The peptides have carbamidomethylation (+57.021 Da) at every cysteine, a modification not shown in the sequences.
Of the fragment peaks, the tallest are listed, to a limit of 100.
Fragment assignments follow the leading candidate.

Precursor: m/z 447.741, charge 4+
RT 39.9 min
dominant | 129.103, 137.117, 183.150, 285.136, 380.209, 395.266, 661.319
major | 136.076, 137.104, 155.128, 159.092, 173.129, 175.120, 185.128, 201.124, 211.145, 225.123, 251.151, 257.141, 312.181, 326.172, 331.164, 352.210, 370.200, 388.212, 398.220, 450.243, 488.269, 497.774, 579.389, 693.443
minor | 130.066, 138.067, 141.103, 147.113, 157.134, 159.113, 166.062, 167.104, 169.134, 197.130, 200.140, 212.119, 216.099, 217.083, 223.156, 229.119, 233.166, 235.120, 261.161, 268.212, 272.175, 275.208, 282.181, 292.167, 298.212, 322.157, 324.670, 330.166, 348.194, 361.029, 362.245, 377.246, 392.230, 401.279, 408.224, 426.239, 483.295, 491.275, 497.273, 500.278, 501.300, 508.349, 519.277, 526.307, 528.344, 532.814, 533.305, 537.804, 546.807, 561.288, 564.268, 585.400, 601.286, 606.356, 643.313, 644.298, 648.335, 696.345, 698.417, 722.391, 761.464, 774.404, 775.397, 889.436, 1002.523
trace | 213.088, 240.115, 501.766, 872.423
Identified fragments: 175.120 y1, 312.181 y2, 225.123 y3 2+, 564.268 y4, 661.319 y5, 331.164 y5 2+, 774.404 y6, 889.436 y7, 1002.523 y8, 501.766 y8 2+, 285.136 b2, 398.220 b3, 561.288 b4, 643.313 y5-H2O, 644.298 y5-NH3, 322.157 y5-H2O 2+, 872.423 y7-NH3, 380.209 b3-H2O, 257.141 a2, 326.172 int PLD, 136.076 imm Y
Peptide call: HFLYKPLDIPDHHR, near certain, 99%
Modifications: none
Elemental formula: C84H122N24O20
Explained intensity: 34%
Cleavages seen: 11 of 13
Protein match: Vacuolar fusion protein MON1 homolog B (MON1B, Q7L1V2)
Location: 412-425
Order not shown by the fragments: H1-F2, K5-P6

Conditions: Species: Homo sapiens. For digestion, trypsin was used. MS2 fragmentation method: HCD.